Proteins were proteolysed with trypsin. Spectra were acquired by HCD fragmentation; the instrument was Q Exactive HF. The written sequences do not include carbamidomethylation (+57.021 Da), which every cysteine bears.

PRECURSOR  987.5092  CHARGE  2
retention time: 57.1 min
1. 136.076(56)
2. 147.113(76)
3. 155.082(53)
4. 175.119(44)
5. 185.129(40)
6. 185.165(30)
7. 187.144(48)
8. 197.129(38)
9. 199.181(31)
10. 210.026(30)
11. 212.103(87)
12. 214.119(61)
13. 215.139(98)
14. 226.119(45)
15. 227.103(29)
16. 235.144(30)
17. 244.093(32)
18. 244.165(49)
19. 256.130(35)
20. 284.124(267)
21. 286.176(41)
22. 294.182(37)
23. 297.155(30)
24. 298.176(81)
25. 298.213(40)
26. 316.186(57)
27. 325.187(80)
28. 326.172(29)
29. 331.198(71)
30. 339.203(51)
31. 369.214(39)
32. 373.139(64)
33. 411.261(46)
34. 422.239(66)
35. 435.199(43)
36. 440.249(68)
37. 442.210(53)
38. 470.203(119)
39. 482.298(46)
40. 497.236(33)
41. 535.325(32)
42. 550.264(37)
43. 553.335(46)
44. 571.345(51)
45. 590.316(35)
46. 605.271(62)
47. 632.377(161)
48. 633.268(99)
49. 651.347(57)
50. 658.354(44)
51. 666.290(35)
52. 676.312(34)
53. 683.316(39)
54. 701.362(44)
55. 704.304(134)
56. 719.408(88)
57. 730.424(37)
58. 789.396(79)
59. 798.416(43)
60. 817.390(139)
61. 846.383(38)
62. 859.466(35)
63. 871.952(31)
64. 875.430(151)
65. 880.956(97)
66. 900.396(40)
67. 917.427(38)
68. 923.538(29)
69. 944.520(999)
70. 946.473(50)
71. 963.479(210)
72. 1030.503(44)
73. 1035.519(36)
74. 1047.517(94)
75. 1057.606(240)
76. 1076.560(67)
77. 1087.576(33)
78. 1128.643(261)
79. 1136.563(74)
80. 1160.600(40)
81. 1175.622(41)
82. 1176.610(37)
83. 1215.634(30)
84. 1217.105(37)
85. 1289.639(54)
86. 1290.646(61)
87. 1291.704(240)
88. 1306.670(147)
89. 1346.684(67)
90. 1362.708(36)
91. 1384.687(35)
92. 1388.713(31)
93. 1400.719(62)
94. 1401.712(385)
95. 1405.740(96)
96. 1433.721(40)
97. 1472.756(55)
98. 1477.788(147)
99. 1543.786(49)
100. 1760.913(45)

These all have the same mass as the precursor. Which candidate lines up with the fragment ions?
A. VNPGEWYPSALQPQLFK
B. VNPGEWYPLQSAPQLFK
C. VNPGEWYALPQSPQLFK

The peptide is VNPGEWYALPQSPQLFK (C). The counts of b and y ions that match are 13 for A, 13 for B and 17 for C.

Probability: 98%
Ions assigned: y_8 at 944.520; int. PGE at 284.124; y_10 at 1128.643; y_11 at 1291.704; y_9 at 1057.606; y_5 at 632.377; y_12 at 1477.788; int. PGEWYA at 704.304; int. PGEW at 470.203; int. PGEWY at 633.268; y_15²⁺ at 880.956; y_6 at 719.408; y_1 at 147.113; b_2 at 214.119; int. PQSPQL at 651.347; immonium Y at 136.076; int. LPQ at 339.203; y_15 at 1760.913; b_9 at 1030.503; b_8-NH3 at 900.396; b_6 at 683.316; b_7 at 846.383; y_2 at 294.182; b_6-NH3 at 666.290; b_5 at 497.236; y_4 at 535.325; y_15-H2O²⁺ at 871.952